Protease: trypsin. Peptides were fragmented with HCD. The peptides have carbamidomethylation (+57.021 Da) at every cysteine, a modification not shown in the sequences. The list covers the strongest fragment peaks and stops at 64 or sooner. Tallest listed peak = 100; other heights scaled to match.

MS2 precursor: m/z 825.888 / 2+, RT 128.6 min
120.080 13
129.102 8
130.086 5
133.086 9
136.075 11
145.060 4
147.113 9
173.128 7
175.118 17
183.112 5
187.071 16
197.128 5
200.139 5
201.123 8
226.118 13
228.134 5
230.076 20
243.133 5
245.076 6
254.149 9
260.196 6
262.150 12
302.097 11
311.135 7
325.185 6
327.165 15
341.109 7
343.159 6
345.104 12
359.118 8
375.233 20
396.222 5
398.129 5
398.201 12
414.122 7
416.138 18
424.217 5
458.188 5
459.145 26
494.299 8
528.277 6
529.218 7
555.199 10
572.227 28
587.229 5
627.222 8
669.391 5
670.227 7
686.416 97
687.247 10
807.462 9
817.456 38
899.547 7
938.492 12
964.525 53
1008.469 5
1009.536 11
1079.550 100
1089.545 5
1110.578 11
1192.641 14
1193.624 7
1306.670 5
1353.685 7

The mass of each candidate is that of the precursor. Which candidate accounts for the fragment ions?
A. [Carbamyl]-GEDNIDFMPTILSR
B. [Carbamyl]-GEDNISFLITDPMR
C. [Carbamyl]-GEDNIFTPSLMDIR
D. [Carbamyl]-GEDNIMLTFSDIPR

Answer: A

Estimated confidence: high, 99%
Explained peaks: 120.080 imm(F) | 173.128 internal LS-28 | 175.118 y1 | 183.112 internal LS-18 | 200.139 internal NI-28 | 201.123 internal LS | 228.134 internal NI | 230.076 b2 | 245.076 internal ED | 262.150 y2 | 341.109 internal EDN-18 | 343.159 internal DNI | 345.104 b3 | 359.118 internal EDN | 375.233 y3 | 458.188 internal DNID | 459.145 b4 | 555.199 b5-17 | 572.227 b5 | 669.391 y6-17 | 670.227 b6-17 | 686.416 y6 | 817.456 y7 | 964.525 y8 | 1079.550 y9 | 1192.641 y10 | 1306.670 y11